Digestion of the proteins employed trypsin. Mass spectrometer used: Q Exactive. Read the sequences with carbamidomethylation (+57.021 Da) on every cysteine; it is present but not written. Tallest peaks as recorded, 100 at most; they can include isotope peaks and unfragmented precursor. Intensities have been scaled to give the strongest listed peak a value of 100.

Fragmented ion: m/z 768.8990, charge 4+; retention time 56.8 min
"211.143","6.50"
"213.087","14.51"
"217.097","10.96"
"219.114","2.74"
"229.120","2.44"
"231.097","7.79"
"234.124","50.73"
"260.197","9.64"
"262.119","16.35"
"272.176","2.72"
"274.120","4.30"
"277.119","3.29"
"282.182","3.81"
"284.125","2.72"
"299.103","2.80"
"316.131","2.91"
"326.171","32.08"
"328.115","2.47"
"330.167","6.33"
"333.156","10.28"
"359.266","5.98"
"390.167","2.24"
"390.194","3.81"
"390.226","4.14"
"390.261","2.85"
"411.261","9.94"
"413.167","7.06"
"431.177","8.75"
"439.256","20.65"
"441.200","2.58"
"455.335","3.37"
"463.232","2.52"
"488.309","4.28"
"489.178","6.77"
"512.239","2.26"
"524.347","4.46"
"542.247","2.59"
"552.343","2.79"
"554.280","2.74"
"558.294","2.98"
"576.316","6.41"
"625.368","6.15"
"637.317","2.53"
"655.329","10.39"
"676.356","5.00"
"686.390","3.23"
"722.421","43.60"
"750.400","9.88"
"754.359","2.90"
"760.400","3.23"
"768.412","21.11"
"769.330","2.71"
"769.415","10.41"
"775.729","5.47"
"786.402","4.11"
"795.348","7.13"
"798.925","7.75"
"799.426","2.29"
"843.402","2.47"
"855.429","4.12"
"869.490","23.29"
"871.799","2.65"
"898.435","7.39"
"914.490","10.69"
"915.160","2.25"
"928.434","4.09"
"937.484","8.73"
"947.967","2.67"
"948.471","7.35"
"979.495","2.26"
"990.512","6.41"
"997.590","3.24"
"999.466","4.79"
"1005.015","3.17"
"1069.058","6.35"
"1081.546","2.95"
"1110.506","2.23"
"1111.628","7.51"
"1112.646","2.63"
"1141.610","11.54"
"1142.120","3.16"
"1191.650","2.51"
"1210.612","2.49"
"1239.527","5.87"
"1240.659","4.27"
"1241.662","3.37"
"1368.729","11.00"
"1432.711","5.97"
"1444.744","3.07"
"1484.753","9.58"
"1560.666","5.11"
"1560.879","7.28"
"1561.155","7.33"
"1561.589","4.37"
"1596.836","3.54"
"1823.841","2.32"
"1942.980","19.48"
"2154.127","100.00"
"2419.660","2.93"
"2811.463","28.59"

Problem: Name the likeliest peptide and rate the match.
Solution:
1. NFAETEVKPIAFELDQENKFPHEVIK | 99%

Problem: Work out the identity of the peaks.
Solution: PI internal at 211.143, ET-H2O internal at 213.087, FA internal at 219.114, EV internal at 229.120, ET internal at 231.097, a2 at 234.124, y2 at 260.197, b2 at 262.119, FE internal at 277.119, PIA internal at 282.182, b3-NH3 at 316.131, TEV internal at 330.167, b3 at 333.156, y3 at 359.266, AETE internal at 431.177, PHEV internal at 463.232, y4 at 488.309, PIAFE internal at 558.294, PHEVI internal at 576.316, y5 at 625.368, y11-NH3++ at 676.356, y6 at 722.421, y13++ at 798.925, y13++ isotope at 799.426, y7 at 869.490, y8 at 997.590, y18-NH3++ at 1069.058, y9 at 1111.628, y19++ at 1141.610, y19++ isotope at 1142.120, y11 at 1368.729, y13 at 1596.836, y18 at 2154.127, y24 at 2811.463

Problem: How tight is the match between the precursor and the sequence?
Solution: Error +2.1 ppm vs. calculated m/z 768.8974.